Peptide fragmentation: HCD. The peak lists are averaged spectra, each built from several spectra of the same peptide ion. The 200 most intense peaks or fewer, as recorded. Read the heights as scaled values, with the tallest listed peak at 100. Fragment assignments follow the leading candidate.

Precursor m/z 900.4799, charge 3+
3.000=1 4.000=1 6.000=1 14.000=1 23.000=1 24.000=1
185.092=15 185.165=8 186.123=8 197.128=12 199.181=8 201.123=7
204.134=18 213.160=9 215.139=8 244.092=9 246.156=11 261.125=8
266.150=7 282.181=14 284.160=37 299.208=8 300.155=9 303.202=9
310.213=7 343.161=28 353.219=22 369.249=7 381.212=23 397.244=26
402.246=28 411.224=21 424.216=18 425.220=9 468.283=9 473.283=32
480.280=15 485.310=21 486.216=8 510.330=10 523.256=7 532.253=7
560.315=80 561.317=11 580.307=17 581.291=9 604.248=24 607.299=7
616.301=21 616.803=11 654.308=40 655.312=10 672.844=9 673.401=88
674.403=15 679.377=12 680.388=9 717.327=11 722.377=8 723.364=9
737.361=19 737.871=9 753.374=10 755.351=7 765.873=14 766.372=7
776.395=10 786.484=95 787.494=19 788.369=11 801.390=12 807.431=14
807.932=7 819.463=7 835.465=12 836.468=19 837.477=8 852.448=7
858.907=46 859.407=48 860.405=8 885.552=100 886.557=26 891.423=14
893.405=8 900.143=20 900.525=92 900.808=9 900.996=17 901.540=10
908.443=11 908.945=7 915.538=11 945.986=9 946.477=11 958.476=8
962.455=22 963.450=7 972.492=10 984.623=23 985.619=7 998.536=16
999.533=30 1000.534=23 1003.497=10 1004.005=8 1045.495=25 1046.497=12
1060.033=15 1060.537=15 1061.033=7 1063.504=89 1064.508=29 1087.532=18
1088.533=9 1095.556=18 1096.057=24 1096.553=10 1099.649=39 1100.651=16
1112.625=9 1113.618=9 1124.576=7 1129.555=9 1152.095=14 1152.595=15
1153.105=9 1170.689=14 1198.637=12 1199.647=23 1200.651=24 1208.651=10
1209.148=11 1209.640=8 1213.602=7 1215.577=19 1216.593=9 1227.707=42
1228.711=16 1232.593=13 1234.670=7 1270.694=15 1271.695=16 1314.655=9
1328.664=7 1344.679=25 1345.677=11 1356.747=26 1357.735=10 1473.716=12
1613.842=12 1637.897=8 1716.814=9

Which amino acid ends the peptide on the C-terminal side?
Arginine, R.

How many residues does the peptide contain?
27 residues.

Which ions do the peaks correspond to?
{"246.156": "y2 +AR", "402.246": "y4 +GV", "473.283": "y5 +A", "560.315": "y6 +S", "673.401": "y7 +I", "786.484": "y8 +L", "885.552": "y9 +V", "984.623": "y10 +V", "1099.649": "y11 +D", "1170.689": "y12 +A", "1227.707": "y13 +G", "1356.747": "y14 +E", "819.463": "y17²⁺ +PAL", "299.208": "b3 +IKG", "282.181": "b3-NH3", "244.092": "int(GAD)", "300.155": "int(LEG)", "343.161": "int(GADV)", "411.224": "int(PALE)", "561.317": "y6 M+1", "674.403": "y7 M+1", "787.494": "y8 M+1", "886.557": "y9 M+1", "985.619": "y10 M+1", "1100.651": "y11 M+1", "1228.711": "y13 M+1", "1357.735": "y14 M+1"}

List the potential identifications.
1) IKGFSGEDAT(+56.03)PALEGADVVLISAGVAR (prob. 0.99)

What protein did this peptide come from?
Malate dehydrogenase (mdh, P61889), residues 55 to 81.

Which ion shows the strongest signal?
m/z 885.552 is labelled y9, which refers to the last 9 residues (VLISAGVAR), charge 1+.